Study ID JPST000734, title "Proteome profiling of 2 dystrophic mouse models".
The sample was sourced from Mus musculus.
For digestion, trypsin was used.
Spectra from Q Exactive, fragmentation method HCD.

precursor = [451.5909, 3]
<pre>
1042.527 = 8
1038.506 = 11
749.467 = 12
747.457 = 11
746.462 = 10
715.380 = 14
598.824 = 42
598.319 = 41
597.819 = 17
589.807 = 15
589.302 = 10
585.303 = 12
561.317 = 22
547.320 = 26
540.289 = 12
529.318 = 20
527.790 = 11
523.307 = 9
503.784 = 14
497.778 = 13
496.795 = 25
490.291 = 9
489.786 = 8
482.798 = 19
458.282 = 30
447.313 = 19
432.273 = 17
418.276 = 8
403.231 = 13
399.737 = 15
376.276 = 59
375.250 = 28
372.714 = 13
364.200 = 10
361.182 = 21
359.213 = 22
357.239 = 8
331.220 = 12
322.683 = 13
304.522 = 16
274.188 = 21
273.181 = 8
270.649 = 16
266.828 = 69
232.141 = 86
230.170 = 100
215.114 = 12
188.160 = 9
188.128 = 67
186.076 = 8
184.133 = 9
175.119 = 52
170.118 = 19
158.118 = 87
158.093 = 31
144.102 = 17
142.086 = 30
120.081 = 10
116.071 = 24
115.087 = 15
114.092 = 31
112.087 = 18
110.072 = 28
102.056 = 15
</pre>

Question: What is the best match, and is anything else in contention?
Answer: [TMT6plex]-EFK[TMT6plex]EEGR (probable)

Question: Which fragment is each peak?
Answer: 102.056 [imm(E)], 112.087 [imm(R-NH3)], 120.081 [imm(F)], 158.093 [y1-NH3], 175.119 [y1], 215.114 [y2-NH3], 230.170 [cleaved tag], 232.141 [y2], 331.220 [a1], 359.213 [b1], 361.182 [y3], 432.273 [b3^2+], 496.795 [b4^2+], 497.778 [y6^2+], 561.317 [b5^2+]

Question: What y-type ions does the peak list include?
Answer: y1, y2, y3 and y6.

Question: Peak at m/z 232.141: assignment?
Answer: Peak at m/z 232.141, assigned y2: the last 2 residues (GR), charge 1+.

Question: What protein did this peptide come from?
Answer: Coiled-coil domain-containing protein 93 (Ccdc93, Q7TQK5), residues 609 to 615.

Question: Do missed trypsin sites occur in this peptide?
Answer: The number of missed sites is 1: after K3.